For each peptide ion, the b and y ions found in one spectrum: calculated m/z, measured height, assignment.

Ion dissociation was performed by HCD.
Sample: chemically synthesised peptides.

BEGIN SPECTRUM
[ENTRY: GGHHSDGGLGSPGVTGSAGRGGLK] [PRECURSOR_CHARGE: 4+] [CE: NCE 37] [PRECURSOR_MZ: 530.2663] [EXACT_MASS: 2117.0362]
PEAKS
pico 115.050 intens. 1 "b2";
pico 147.113 intens. 16 "y1";
pico 195.088 intens. 2 "b4(2+)";
pico 252.109 intens. 11 "b3";
pico 260.197 intens. 2 "y2";
pico 296.117 intens. 4 "b6(2+)";
pico 317.218 intens. 1 "y3";
pico 324.628 intens. 6 "b7(2+)";
pico 329.703 intens. 2 "y7(2+)";
pico 353.139 intens. 21 "b8(2+)";
pico 373.219 intens. 4 "y8(2+)";
pico 374.240 intens. 4 "y4";
pico 386.219 intens. 62 "y13(3+)";
pico 389.168 intens. 15 "b4";
pico 401.730 intens. 15 "y9(2+)";
pico 409.681 intens. 15 "b9(2+)";
pico 415.230 intens. 2 "y14(3+)";
pico 438.191 intens. 25 "b10(2+)";
pico 452.254 intens. 53 "y10(2+)";
pico 476.200 intens. 7 "b5";
pico 481.707 intens. 10 "b11(2+)";
pico 501.788 intens. 15 "y11(2+)";
pico 530.299 intens. 58 "y12(2+)";
pico 558.745 intens. 3 "b13(2+)";
pico 578.825 intens. 100 "y13(2+)";
pico 587.362 intens. 12 "y6";
pico 591.227 intens. 11 "b6";
pico 622.341 intens. 7 "y14(2+)";
pico 648.248 intens. 6 "b7";
pico 650.852 intens. 12 "y15(2+)";
pico 658.399 intens. 13 "y7";
pico 705.270 intens. 61 "b8";
pico 745.432 intens. 16 "y8";
pico 802.453 intens. 45 "y9";
pico 818.354 intens. 12 "b9";
pico 875.375 intens. 14 "b10";
pico 903.501 intens. 59 "y10";
pico 962.407 intens. 6 "b11";
pico 1002.569 intens. 6 "y11";
pico 1059.591 intens. 14 "y12";
pico 1156.643 intens. 2 "y13"
END SPECTRUM

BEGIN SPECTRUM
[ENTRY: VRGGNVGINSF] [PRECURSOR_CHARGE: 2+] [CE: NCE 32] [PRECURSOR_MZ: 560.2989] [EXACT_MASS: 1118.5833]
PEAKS
pico 166.086 intens. 29 "y1";
pico 253.118 intens. 39 "y2";
pico 256.177 intens. 3 "b2";
pico 292.169 intens. 3 "b6(2+)";
pico 320.680 intens. 8 "b7(2+)";
pico 367.161 intens. 8 "y3";
pico 370.220 intens. 1 "b4";
pico 377.222 intens. 2 "b8(2+)";
pico 434.243 intens. 2 "b9(2+)";
pico 477.759 intens. 12 "b10(2+)";
pico 480.245 intens. 1 "y4";
pico 484.263 intens. 18 "b5";
pico 537.267 intens. 1 "y5";
pico 583.331 intens. 26 "b6";
pico 636.335 intens. 1 "y6";
pico 640.353 intens. 100 "b7";
pico 753.437 intens. 85 "b8";
pico 867.480 intens. 53 "b9";
pico 954.512 intens. 10 "b10";
pico 1020.522 intens. 1 "y10"
END SPECTRUM

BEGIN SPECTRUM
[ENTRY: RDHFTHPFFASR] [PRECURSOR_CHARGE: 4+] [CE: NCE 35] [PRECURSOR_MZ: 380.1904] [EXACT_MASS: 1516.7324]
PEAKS
pico 175.119 intens. 34 "y1";
pico 205.101 intens. 11 "b3(2+)";
pico 262.151 intens. 13 "y2";
pico 272.135 intens. 27 "b2";
pico 278.635 intens. 5 "b4(2+)";
pico 329.159 intens. 7 "b5(2+)";
pico 333.188 intens. 39 "y3";
pico 362.692 intens. 7 "y6(2+)";
pico 397.688 intens. 18 "b6(2+)";
pico 409.194 intens. 31 "b3";
pico 446.215 intens. 4 "b7(2+)";
pico 480.257 intens. 100 "y4";
pico 555.280 intens. 2 "y9(2+)";
pico 556.263 intens. 14 "b4";
pico 627.325 intens. 61 "y5";
pico 657.310 intens. 26 "b5";
pico 724.378 intens. 24 "y6";
pico 794.369 intens. 6 "b6"
END SPECTRUM

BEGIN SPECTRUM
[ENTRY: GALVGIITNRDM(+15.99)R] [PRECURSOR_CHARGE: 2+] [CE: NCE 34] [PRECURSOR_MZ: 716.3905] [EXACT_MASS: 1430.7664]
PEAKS
pico 129.066 intens. 1 "b2";
pico 175.119 intens. 15 "y1";
pico 242.150 intens. 43 "b3";
pico 322.154 intens. 69 "y2";
pico 341.218 intens. 7 "b4";
pico 398.240 intens. 11 "b5";
pico 404.690 intens. 1 "y6(2+)";
pico 437.181 intens. 1 "y3";
pico 461.232 intens. 1 "y7(2+)";
pico 511.324 intens. 8 "b6";
pico 546.285 intens. 2 "y9(2+)";
pico 595.819 intens. 2 "y10(2+)";
pico 624.408 intens. 2 "b7";
pico 652.361 intens. 1 "y11(2+)";
pico 808.373 intens. 1 "y6";
pico 921.457 intens. 2 "y7";
pico 995.600 intens. 2 "b10";
pico 1091.563 intens. 3 "y9";
pico 1110.627 intens. 100 "b11";
pico 1257.662 intens. 1 "b12"
END SPECTRUM

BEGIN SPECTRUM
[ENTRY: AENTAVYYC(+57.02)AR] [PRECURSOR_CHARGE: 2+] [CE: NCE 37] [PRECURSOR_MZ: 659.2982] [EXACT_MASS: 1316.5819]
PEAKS
pico 175.119 intens. 23 "y1";
pico 201.087 intens. 39 "b2";
pico 246.156 intens. 8 "y2";
pico 315.130 intens. 11 "b3";
pico 366.660 intens. 1 "y5(2+)";
pico 406.187 intens. 17 "y3";
pico 416.178 intens. 7 "b4";
pico 487.215 intens. 2 "b5";
pico 569.250 intens. 39 "y4";
pico 732.313 intens. 100 "y5";
pico 831.382 intens. 86 "y6";
pico 902.419 intens. 56 "y7";
pico 1003.467 intens. 18 "y8";
pico 1117.510 intens. 16 "y9"
END SPECTRUM

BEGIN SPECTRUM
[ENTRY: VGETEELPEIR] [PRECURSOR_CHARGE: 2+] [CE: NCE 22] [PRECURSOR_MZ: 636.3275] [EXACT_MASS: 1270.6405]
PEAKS
pico 157.097 intens. 9 "b2";
pico 175.119 intens. 7 "y1";
pico 286.140 intens. 19 "b3";
pico 288.203 intens. 8 "y2";
pico 387.187 intens. 12 "b4";
pico 417.246 intens. 3 "y3";
pico 443.237 intens. 1 "y7(2+)";
pico 493.761 intens. 7 "y8(2+)";
pico 514.298 intens. 100 "y4";
pico 516.230 intens. 15 "b5";
pico 558.283 intens. 9 "y9(2+)";
pico 586.793 intens. 6 "y10(2+)";
pico 645.273 intens. 14 "b6";
pico 756.425 intens. 39 "y6";
pico 758.357 intens. 32 "b7";
pico 855.409 intens. 1 "b8";
pico 885.468 intens. 27 "y7";
pico 984.452 intens. 3 "b9";
pico 986.515 intens. 28 "y8";
pico 1097.536 intens. 3 "b10";
pico 1115.558 intens. 3 "y9";
pico 1172.579 intens. 10 "y10"
END SPECTRUM

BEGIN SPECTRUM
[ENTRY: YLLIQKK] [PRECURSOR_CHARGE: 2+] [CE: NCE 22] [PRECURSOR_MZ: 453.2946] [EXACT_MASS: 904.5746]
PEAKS
pico 147.113 intens. 3 "y1";
pico 275.208 intens. 3 "y2";
pico 277.155 intens. 43 "b2";
pico 315.221 intens. 7 "y5(2+)";
pico 371.763 intens. 8 "y6(2+)";
pico 390.239 intens. 8 "b3";
pico 403.266 intens. 7 "y3";
pico 503.323 intens. 1 "b4";
pico 516.350 intens. 21 "y4";
pico 629.434 intens. 100 "y5";
pico 631.381 intens. 1 "b5";
pico 742.519 intens. 14 "y6";
pico 759.476 intens. 1 "b6"
END SPECTRUM